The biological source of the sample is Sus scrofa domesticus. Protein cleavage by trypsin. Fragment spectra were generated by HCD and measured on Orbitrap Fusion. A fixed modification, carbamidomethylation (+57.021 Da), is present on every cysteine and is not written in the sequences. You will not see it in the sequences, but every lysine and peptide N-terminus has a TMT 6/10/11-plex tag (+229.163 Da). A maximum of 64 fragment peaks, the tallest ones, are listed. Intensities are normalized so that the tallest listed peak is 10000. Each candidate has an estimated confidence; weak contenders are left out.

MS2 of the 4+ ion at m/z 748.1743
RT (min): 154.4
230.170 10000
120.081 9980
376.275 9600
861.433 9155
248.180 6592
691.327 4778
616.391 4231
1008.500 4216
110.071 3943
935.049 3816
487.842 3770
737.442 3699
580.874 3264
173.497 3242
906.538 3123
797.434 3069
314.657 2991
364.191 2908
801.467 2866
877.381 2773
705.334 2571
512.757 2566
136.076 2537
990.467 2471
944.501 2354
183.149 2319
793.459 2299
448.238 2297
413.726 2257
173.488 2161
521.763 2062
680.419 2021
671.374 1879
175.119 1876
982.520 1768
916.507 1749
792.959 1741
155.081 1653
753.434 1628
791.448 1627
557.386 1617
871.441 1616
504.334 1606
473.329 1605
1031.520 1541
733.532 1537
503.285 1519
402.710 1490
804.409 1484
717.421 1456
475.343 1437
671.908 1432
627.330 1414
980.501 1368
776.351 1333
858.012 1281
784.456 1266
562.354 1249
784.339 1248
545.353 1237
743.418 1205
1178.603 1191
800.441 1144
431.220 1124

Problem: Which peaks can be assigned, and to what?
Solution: whole tag = 230.170, immonium F = 120.081, y1 = 376.275, b6 = 861.433, b4 = 691.327, y7^2+ = 616.391, b7 = 1008.500, y13^2+ = 935.049, y4^2+ = 487.842, y9^2+ = 737.442, y6^2+ = 580.874, y12^2+ = 906.538, b6-CH4SO = 797.434, y10^2+ = 801.467, b7-CH4SO = 944.501, y10-NH3^2+ M+1 = 793.459, b2 = 448.238, y8^2+ = 680.419, y10-NH3^2+ = 792.959, int. GP = 155.081, y2 = 733.532, b5 = 804.409, y8-NH3^2+ = 671.908, b4-CH4SO = 627.330, a7 = 980.501, y11^2+ = 858.012, y5^2+ = 545.353, b9 = 1178.603

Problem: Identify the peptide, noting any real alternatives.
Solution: M(ox)AENLGFLGPLQNQAADQIKK
Assignment confidence: secure
Competing matches: none

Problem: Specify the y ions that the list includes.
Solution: y1, y2, y4, y5, y6, y7, y8, y9, y10, y11, y12 and y13.

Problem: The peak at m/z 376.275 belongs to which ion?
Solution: That peak, m/z 376.275, is y1: the last residue (K), charge 1+.